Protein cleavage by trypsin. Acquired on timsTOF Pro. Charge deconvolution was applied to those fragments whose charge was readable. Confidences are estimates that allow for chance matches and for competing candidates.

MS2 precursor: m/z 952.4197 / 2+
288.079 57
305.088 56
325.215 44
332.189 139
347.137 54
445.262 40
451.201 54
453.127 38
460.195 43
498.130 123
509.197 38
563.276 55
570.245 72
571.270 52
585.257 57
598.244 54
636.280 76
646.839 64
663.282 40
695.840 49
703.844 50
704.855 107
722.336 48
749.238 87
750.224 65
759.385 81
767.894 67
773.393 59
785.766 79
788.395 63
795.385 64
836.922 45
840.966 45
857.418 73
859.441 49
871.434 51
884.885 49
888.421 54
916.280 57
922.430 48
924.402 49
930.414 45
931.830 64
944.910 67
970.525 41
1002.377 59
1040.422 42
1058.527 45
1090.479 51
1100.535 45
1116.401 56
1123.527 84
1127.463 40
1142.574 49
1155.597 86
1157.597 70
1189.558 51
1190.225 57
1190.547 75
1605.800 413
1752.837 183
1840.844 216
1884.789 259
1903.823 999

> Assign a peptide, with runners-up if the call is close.
- C[+47.9847]M[+15.9949]AQNHPGVNVDELGQK (fairly high, 90%)

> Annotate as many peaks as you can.
- y(3), 332.189
- internal-M[+15.9949]AQ, 347.137
- internal-AQNH, 451.201
- b(4), 498.130
- y(12)²⁺, 646.839
- y(13)²⁺, 703.844
- b(6), 749.238
- y(14)-NH3²⁺, 759.385
- y(14)²⁺, 767.894
- b(9), 1002.377
- y(10), 1058.527
- b(10), 1116.401
- y(11), 1155.597
- y(15), 1605.800
- y(16), 1752.837
- prec, 1903.823